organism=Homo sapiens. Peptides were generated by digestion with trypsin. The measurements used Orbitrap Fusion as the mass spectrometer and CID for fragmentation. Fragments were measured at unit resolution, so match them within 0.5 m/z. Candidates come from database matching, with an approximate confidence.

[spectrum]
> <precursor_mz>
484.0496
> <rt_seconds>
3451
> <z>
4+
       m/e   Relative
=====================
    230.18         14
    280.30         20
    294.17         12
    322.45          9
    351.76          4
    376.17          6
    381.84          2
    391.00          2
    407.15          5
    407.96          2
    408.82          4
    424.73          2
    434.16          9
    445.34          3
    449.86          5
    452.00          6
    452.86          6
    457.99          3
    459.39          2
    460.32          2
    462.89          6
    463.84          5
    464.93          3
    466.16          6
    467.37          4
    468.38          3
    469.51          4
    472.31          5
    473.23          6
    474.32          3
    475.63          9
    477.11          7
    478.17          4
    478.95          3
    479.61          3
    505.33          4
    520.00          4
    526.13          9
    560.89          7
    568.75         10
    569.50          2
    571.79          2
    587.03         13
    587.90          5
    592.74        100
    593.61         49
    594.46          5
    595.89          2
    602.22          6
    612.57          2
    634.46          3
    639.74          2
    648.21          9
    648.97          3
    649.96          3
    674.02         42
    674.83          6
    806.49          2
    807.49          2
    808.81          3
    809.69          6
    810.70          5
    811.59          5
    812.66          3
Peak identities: y2 +EK[TMT6plex] = 505.33 | y3 +E = 634.46 | y7(2+) = 674.02 | b1(2+) +[TMT6plex]-K[TMT6plex] = 294.17 | b5(3+) = 434.16
Leading candidate: [TMT6plex]-K[TMT6plex]PEK[TMT6plex]EEEK[TMT6plex]
How sure: strong, 95%
Close rivals: none in contention
Monoisotopic mass: 1932.1703 Da
Mass error: -0.5 ppm
Share of listed intensity explained: 14%
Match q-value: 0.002
Organism: Homo sapiens
Measured neutral mass: 1932.169 Da